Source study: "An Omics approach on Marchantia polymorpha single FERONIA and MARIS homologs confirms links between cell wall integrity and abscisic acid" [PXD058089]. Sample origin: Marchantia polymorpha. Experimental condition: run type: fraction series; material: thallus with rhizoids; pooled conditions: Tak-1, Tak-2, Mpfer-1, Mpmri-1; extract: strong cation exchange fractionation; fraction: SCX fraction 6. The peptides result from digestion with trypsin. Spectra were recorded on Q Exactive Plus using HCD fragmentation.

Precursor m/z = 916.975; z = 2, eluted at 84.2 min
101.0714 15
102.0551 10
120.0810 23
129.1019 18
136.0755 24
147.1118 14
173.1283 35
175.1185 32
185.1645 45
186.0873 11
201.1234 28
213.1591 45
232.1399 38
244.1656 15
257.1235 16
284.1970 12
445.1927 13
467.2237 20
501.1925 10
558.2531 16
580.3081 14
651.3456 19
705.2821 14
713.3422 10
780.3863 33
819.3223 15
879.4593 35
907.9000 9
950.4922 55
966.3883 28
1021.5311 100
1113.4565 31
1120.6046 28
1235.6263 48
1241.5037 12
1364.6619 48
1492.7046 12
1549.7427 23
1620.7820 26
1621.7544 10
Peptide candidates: {"LVAGQEDVAAVEALYER": "confident"}
Theoretical neutral mass: 1831.9316 Da; Cleavages seen: 13 of 16; Source protein: RRM domain-containing protein (AXG93_424s1030, A0A176WBG2); Location: 125-141; Observed mass: 1831.935 Da
Matched peaks: 1021.5311 -> y9; 950.4922 -> y8; 1364.6619 -> y12; 1235.6263 -> y11; 185.1645 -> a2; 213.1591 -> b2; 879.4593 -> y7; 780.3863 -> y6; 175.1185 -> y1; 1120.6046 -> y10; 1620.7820 -> y15; 136.0755 -> immonium Y; 1549.7427 -> y14; 467.2237 -> y3; 651.3456 -> y5; 257.1235 -> int(AGQ); 101.0714 -> immonium Q; 580.3081 -> y4; 284.1970 -> b3; 186.0873 -> int(GQ); 102.0551 -> immonium E; 713.3422 -> b7